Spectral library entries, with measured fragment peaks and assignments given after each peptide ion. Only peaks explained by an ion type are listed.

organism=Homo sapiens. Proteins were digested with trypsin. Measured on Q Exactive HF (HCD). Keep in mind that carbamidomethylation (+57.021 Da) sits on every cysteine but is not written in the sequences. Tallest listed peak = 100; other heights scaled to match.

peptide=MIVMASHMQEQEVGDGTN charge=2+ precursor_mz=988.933
#1 133.0609 / 87 y1
#2 159.0779 / 11 int. AS
#3 217.1370 / 100 a2
#4 234.1082 / 24 y2
#5 245.1320 / 80 b2
#6 273.1197 / 56 y3-H2O
#7 274.1003 / 14 y3-NH3
#8 291.1334 / 15 y3
#9 331.1255 / 52 int. GDGT
#10 344.1985 / 38 b3
#11 388.1461 / 16 y4-H2O
#12 445.1662 / 46 y5-H2O
#13 463.1803 / 19 y5
#14 562.2454 / 25 y6
#15 752.3488 / 17 b7-H2O
#16 901.4106 / 21 b8
#17 1029.4534 / 45 b9
#18 1158.4995 / 45 b10
#19 1286.5826 / 22 b11
#20 1415.5906 / 60 b12
#21 1514.6627 / 21 b13
Conf.: 0.99

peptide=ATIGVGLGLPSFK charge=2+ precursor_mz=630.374
#1 120.0812 / 9 immonium F
#2 173.0922 / 10 b2
#3 214.1184 / 7 int. GVG
#4 268.1669 / 9 b3-H2O
#5 343.1967 / 21 b4
#6 381.2100 / 8 y3
#7 460.2578 / 9 y4-H2O
#8 478.2676 / 100 y4
#9 648.3696 / 30 y6
#10 818.4748 / 68 y8
#11 974.5641 / 57 y10
Conf.: 0.99

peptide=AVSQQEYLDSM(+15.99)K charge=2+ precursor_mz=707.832
#1 129.1021 / 20 y1-H2O
#2 130.0861 / 4 y1-NH3
#3 136.0756 / 14 immonium Y
#4 143.1180 / 100 a2
#5 147.1128 / 9 y1
#6 171.1135 / 47 b2
#7 198.0886 / 4 int. SQ-H2O
#8 216.0982 / 38 int. SQ
#9 240.0980 / 5 int. QE-H2O
#10 240.1338 / 4 b3-H2O
#11 258.1073 / 11 int. QE
#12 258.1433 / 4 b3
#13 294.1479 / 6 y2
#14 317.1833 / 4 y3-CH4SO
#15 344.1566 / 11 int. SQQ
#16 381.1803 / 28 y3
#17 432.2076 / 17 y4-CH4SO
#18 496.2064 / 28 y4
#19 545.2895 / 12 y5-CH4SO
#20 609.3022 / 19 y5
#21 772.3583 / 28 y6
#22 837.4005 / 18 y7-CH4SO
#23 901.3981 / 24 y7
#24 965.4509 / 17 y8-CH4SO
#25 1011.4337 / 4 y8-H2O
#26 1012.4250 / 20 y8-NH3
#27 1029.4629 / 19 y8
#28 1180.5415 / 22 y10-CH4SO
#29 1244.5406 / 15 y10
Conf.: 0.99